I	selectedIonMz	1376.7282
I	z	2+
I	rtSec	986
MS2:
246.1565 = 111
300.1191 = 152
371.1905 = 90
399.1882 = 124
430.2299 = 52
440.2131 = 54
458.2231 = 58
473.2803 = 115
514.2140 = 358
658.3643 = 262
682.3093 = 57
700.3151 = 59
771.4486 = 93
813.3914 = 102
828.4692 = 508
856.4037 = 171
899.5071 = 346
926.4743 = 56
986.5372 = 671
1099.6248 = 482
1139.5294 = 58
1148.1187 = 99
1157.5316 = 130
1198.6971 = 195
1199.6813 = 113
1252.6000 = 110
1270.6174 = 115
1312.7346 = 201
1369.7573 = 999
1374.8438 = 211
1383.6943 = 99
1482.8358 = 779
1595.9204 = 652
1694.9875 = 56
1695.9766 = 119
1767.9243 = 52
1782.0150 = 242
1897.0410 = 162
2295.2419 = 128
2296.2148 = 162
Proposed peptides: {"ASSLEPSDVDSVILGNVLGAGLGQNIAR": "possible"}
Precursor neutral mass: 2751.442 Da
Identified fragments: 828.47: y8, 899.51: y9, 658.36: y6, 473.28: y4, 246.16: y2, 771.45: y7

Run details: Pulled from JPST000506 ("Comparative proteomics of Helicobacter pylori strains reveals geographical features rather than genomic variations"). Experimental condition: organism: Helicobacter pylori. The proteins had been digested by trypsin.